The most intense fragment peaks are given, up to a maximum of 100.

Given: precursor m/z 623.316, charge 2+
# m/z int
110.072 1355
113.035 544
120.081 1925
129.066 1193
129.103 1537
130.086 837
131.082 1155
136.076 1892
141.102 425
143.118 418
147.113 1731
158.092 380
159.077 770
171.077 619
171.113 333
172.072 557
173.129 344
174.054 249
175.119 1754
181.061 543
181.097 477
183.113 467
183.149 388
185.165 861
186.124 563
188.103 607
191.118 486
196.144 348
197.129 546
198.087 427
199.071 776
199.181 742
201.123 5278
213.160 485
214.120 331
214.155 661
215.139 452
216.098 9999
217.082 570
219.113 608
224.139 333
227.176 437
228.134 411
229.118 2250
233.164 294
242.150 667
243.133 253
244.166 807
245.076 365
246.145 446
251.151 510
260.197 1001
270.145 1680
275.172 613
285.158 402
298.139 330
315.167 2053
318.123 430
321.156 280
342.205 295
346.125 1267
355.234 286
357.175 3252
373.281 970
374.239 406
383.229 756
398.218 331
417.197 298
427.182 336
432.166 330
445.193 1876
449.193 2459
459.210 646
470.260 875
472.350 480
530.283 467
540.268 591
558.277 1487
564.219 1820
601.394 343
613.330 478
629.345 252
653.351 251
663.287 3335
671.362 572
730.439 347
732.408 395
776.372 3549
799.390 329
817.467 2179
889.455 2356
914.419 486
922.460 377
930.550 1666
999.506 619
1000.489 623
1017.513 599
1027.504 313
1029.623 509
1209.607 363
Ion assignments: y(1) 175.119, y(3) 449.193, y(4) 564.219, y(5) 663.287, y(6) 776.372, y(7) 889.455, y(8) 1017.513, b(2) 229.118, b(3) 357.175, b(4) 470.260, y(1)-NH3 158.092, y(2)-NH3 318.123, y(3)-NH3 432.166, y(8)-H2O 999.506, y(8)-NH3 1000.489, a(2) 201.123, int IQL 355.234
Plausible peptides:
  DIQLLVDNC(cam)R, 99%
Theoretical neutral mass: 1244.6183 Da; Cleavages seen: 7 of 9; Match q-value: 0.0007

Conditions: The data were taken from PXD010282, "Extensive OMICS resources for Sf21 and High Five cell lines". The study covers Spodoptera frugiperda and Trichoplusia ni. Conditions of this sample: strain: Sf21; material: cells; extract: tryptic peptides, high pH reversed-phase prefractionated; method: MaxQuant Andromeda peak list, HCD FTMS. Peptides were produced with trypsin as the protease. Multiply charged fragments may be listed at their singly charged m/z, since the data were charge-deconvoluted.